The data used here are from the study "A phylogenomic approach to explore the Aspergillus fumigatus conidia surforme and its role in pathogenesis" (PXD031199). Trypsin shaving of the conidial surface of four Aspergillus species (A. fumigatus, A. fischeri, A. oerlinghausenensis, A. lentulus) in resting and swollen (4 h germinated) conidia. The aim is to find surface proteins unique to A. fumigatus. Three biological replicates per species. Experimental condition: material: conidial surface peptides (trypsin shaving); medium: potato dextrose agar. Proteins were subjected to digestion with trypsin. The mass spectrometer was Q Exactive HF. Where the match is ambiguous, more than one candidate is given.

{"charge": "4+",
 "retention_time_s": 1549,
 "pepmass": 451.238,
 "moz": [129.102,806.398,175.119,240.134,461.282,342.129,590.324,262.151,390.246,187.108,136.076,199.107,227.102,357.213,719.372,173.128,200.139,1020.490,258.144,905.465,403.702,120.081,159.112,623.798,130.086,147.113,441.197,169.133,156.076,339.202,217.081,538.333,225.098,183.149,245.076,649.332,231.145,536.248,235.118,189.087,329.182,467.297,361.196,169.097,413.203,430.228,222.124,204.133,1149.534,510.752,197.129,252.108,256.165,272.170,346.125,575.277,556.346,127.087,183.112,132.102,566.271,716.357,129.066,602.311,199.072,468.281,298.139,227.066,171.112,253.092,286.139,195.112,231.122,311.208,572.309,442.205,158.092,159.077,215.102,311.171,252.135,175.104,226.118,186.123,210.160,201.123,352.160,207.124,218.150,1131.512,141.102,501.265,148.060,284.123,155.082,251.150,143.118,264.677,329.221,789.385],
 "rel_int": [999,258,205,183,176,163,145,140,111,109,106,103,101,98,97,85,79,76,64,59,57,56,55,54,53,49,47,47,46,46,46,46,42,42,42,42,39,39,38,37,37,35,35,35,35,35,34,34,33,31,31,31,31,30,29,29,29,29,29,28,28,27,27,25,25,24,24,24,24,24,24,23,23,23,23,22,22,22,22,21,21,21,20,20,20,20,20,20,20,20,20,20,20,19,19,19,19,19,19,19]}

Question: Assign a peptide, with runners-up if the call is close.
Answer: AKEKVPEDVSEEAKSR
Probability correct: 0.99
Alternative assignments: none found

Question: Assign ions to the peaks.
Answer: y1-NH3 = 158.092, y1 = 175.119, b2-NH3 = 183.112, b5 3+ = 186.123, b2 = 200.139, y4 2+ = 231.145, y2 = 262.151, b3-H2O = 311.171, b3 = 329.182, internal EKV-H2O = 339.202, internal PED = 342.129, internal SEE = 346.125, internal EKV = 357.213, y3 = 390.246, y7 2+ = 403.702, internal VPED = 441.197, y4 = 461.282, y9 2+ = 510.752, b5-H2O = 538.333, b5 = 556.346, y10-H2O 2+ = 566.271, y5-H2O = 572.309, y10 2+ = 575.277, y5 = 590.324, y11 2+ = 623.798, y6 = 719.372, y7 = 806.398, y8 = 905.465, y9 = 1020.490, y10-H2O = 1131.512, y10 = 1149.534